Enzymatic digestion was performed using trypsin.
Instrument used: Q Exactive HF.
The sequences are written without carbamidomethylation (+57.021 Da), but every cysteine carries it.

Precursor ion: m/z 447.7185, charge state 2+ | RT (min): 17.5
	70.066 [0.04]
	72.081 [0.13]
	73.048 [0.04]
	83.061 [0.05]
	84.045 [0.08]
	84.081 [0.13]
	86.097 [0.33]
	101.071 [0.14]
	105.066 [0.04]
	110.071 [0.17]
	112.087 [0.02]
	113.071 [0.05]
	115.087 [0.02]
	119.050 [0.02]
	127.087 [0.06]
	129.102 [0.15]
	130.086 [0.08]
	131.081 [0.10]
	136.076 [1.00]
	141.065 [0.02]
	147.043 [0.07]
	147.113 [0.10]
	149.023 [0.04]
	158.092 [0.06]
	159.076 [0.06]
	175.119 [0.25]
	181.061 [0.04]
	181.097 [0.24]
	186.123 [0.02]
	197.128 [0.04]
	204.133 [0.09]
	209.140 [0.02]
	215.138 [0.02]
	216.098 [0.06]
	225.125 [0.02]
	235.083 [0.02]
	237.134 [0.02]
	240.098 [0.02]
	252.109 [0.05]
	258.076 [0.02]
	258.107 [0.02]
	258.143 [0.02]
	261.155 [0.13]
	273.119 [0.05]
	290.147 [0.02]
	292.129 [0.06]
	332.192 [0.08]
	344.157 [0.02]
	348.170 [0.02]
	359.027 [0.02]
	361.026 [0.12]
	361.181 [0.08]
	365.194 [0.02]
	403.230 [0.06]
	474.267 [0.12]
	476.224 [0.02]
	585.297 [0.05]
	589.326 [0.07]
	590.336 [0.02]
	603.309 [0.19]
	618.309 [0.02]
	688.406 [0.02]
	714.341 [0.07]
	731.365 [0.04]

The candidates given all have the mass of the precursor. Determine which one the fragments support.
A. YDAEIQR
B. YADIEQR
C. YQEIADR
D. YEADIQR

Choose C, YQEIADR.

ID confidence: near certain
Annotated peaks: 175.119 (y1), 290.147 (y2), 361.181 (y3), 474.267 (y4), 603.309 (y5), 731.365 (y6), 292.129 (b2), 158.092 (y1-NH3), 273.119 (y2-NH3), 344.157 (y3-NH3), 585.297 (y5-H2O), 714.341 (y6-NH3), 240.098 (int QE-H2O), 258.107 (int QE), 84.045 (imm E-H2O), 86.097 (imm L/I), 101.071 (imm Q), 112.087 (imm R-NH3), 136.076 (imm Y)